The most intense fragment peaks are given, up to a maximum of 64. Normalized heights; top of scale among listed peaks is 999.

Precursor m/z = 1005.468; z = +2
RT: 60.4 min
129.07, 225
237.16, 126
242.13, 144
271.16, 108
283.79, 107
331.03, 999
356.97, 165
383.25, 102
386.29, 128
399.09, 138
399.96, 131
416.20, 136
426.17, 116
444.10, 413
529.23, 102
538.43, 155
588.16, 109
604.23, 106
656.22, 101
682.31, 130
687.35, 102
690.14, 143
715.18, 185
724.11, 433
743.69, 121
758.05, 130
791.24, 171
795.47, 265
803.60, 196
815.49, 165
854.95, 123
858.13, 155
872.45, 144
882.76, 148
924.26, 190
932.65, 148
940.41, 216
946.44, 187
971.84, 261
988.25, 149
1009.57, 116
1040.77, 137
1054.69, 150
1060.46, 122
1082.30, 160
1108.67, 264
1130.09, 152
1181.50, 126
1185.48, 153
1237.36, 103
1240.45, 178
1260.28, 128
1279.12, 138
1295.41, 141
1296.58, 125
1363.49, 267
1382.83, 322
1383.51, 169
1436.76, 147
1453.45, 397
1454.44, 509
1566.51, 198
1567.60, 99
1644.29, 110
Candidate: SDQIIASNEQEAADDLYK (99%)
PTMs: none; Bonds covered: 9 of 17; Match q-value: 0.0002; Measured neutral mass: 2008.921 Da
Ions assigned: 129.07 y1-18, 331.03 b3, 416.20 a4, 426.17 b4-18, 444.10 b4, 529.23 a5, 687.35 a7, 715.18 b7, 724.11 y6, 795.47 y7, 924.26 y8, 940.41 b9-18, 1181.50 y10, 1295.41 y11, 1296.58 y11 isotope, 1382.83 y12, 1453.45 y13, 1454.44 b14-18, 1566.51 y14, 1567.60 y14 isotope

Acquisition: Organism of origin: Xenopus laevis. Experimental condition: material: egg extract; extract: biotinylated H3.3 N-terminal tail peptide pull-down, streptavidin beads. Cleavage enzyme: trypsin. Fragmentation was carried out by HCD, with Orbitrap Fusion as the instrument. MS2 resolution: low (0.5 m/z tolerance).